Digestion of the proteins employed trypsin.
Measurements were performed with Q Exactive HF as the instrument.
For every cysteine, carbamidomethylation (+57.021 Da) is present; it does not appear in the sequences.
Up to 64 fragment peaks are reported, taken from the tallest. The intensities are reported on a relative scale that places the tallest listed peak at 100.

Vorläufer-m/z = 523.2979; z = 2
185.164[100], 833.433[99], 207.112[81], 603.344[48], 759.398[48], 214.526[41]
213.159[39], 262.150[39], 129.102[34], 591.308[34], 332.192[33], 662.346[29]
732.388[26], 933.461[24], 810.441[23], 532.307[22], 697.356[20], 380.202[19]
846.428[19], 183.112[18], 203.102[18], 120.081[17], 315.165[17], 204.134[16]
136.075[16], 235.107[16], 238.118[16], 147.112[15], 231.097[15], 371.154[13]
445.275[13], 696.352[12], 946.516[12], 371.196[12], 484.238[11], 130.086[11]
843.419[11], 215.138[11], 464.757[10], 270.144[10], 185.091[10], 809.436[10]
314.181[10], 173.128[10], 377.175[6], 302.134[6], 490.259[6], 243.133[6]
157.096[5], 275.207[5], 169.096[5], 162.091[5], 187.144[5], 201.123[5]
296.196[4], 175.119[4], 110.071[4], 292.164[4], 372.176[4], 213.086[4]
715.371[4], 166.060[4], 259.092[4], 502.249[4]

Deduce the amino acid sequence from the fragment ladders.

The precursor is at m/z 523.2979, its charge is 2+, and its neutral mass is 1044.581 Da.

The y ladder begins at 19.018 (water plus a proton) and is read from the C-terminus:
y1 147.112: +128.094 = K
y2 204.134: +57.022 = G
y3 332.192: +128.058 = Q
y4 445.275: +113.083 = L/I
y5 532.307: +87.032 = S
y6 603.344: +71.037 = A
y7 732.388: +129.044 = E
y8 833.433: +101.045 = T
y9 946.516: +113.083 = L/I
From the end of the y ladder to the whole peptide (MH+): 99.07 = V

VLTEASIQGK is the matched peptide, and its calculated mass is 1044.582 Da. The mass differences alone cannot distinguish L from I.

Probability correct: 99%
Peak annotations:
m/z 185.164: a2
m/z 833.433: y8
m/z 603.344: y6
m/z 213.159: b2
m/z 129.102: y1-H2O
m/z 332.192: y3
m/z 732.388: y7
m/z 532.307: y5
m/z 315.165: y3-NH3
m/z 204.134: y2
m/z 147.112: y1
m/z 445.275: y4
m/z 946.516: y9
m/z 130.086: y1-NH3
m/z 464.757: y9-H2O(2+)
m/z 314.181: y3-H2O
m/z 302.134: internal TEA
m/z 296.196: b3-H2O